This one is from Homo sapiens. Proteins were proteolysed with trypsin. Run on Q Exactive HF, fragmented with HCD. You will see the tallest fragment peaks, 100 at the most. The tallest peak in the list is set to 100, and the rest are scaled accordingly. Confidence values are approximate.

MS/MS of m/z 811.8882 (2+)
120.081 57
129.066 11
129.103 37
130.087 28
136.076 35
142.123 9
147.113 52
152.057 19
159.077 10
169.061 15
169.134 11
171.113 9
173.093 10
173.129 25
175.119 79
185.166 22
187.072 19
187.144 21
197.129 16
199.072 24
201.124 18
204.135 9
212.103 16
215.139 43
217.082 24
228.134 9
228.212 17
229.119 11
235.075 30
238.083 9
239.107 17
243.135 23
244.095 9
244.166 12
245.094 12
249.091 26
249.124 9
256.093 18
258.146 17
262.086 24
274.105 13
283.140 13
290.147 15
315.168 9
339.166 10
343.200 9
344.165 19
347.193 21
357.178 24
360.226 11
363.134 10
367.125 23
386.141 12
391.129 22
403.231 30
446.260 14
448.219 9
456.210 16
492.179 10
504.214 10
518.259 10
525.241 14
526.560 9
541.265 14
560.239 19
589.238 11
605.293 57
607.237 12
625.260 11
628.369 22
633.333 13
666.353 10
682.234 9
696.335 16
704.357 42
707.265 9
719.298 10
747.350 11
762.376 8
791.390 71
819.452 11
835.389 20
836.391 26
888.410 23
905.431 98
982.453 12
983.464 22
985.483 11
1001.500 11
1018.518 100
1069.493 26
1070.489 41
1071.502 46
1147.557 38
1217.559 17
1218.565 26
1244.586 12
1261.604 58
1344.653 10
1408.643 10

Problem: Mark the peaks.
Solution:
1018.518	y9
905.431	y8
175.119	y1
791.390	y7
1261.604	y11
605.293	y5
215.139	b2
704.357	y6
1147.557	y10
403.231	y3
357.178	internal-NEL
888.410	y8-NH3
391.129	internal-M(+15.99)NE
187.144	a2
344.165	b3-H2O
197.129	b2-H2O
290.147	y2
541.265	b5-CH4SO
1244.586	y11-NH3
1001.500	y9-NH3
518.259	y4
363.134	internal-TM(+15.99)N
339.166	internal-NEL-H2O
504.214	internal-M(+15.99)NEL
492.179	internal-TM(+15.99)NE
1408.643	y12
315.168	internal-LNS

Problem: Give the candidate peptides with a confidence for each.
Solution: {"LTM(+15.99)NELNSVSDLDR": "firm"}

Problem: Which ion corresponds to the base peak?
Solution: The peak at m/z 1018.518 is the ion y9, which here means the last 9 residues (LNSVSDLDR), charge 1+.

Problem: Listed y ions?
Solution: y1, y2, y3, y4, y5, y6, y7, y8, y9, y10, y11 and y12.

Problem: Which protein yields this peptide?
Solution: tRNA (guanosine(18)-2'-O)-methyltransferase TARBP1 (TARBP1, Q13395), residues 737 to 750.